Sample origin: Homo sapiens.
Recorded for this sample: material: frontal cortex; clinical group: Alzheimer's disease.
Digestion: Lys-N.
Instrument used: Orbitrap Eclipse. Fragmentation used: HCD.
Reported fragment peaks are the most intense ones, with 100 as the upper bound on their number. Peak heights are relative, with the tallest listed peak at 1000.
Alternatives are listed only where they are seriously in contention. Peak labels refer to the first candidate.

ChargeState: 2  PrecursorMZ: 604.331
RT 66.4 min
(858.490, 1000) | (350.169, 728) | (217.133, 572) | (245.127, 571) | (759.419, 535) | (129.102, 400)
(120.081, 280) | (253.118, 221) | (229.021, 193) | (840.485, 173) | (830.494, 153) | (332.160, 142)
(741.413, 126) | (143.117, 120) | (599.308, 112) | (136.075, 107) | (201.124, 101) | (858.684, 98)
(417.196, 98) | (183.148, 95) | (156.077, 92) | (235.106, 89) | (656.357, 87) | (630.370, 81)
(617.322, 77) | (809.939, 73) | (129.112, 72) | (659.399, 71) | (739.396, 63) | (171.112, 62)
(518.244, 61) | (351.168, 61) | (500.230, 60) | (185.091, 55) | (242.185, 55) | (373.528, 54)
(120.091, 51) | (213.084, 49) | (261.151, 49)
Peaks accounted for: 253.118 [y2 +FS], 350.169 [y3 +P], 242.185 [b2 +KI], 759.419 [b7], 858.490 [b8 +V], 235.106 [y2-H2O], 332.160 [y3-H2O], 741.413 [b7-H2O], 840.485 [b8-H2O], 830.494 [a8], 201.124 [int TV], 217.133 [int PF-CO], 245.127 [int PF], 417.196 [int VTSE], 120.081 [imm(F)]
Proposed peptide: KITVTSEVPFS 99%
Mods: none; Molecular formula: C55H90N12O18; Taxon: Homo sapiens